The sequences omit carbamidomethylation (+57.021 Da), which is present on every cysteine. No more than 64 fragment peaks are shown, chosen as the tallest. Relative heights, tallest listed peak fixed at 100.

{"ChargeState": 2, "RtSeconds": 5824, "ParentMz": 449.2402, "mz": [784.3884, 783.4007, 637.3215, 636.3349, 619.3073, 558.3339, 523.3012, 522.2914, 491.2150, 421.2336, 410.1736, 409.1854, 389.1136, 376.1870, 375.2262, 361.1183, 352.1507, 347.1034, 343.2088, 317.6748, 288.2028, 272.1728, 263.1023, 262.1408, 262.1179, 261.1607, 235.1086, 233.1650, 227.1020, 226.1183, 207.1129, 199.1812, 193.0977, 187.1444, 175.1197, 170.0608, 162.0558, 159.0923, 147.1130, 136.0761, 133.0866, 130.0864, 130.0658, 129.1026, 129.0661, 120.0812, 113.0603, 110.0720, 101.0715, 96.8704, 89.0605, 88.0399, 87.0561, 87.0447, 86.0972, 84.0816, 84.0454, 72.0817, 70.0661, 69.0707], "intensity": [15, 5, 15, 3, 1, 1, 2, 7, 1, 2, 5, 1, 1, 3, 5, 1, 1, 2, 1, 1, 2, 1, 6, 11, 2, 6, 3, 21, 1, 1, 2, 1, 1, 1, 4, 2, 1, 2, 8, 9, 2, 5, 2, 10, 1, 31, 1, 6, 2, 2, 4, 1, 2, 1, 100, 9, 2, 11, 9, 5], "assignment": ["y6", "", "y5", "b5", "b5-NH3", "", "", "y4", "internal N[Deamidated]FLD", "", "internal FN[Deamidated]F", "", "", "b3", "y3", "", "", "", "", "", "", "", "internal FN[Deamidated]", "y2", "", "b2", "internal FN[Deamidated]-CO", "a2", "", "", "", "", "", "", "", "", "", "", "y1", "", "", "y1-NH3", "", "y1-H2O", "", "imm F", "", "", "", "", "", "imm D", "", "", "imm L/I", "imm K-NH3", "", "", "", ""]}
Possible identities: {"IFN[Deamidated]FLDK": 0.99}
PTMs: deamidation on N3; Chemical formula: C44H64N8O12; Explained intensity: 73%; Protein: Deadenylation-dependent mRNA-decapping factor PAT1 (PAT1, P25644); Protein positions: 539-545; Species: Saccharomyces cerevisiae; Order not shown by the fragments: none

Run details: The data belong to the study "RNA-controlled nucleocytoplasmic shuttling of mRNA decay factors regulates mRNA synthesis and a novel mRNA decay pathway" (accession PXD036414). Sample species: Saccharomyces cerevisiae. Peptides were produced with trypsin as the protease. These are HCD spectra acquired on Q Exactive.